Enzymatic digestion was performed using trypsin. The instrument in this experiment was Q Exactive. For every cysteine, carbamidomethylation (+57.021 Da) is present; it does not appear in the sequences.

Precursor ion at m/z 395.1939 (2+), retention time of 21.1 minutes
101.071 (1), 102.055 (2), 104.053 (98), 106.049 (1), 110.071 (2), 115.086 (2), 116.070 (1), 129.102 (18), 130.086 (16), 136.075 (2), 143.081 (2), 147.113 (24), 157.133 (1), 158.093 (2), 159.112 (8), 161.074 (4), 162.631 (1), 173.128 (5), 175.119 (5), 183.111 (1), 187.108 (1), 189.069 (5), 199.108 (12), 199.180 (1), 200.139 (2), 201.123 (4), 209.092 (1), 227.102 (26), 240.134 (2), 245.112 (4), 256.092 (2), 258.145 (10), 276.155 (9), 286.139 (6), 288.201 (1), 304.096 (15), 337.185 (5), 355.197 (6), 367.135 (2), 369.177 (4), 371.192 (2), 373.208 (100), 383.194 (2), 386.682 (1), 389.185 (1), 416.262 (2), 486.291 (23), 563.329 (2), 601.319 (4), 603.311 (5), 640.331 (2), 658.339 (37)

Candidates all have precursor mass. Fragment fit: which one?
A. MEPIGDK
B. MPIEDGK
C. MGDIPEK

C, MGDIPEK. Matching the b and y ions to the spectrum gives 2 for A, 2 for B and 8 for C.

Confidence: very high, 99%
Fragment assignments: y3 (373.208); imm M (104.053); y6 (658.339); internal PE (227.102); y1 (147.113); y4 (486.291); y1-18 (129.102); y1-17 (130.086); b3 (304.096); internal PE-28 (199.108); y2-18 (258.145); y2 (276.155); y3-18 (355.197); internal GDI (286.139); b2 (189.069); a2 (161.074); y5 (601.319); imm E (102.055); internal GDIP (383.194); y6-18 (640.331); internal PE-18 (209.092); p-17^2 (386.682)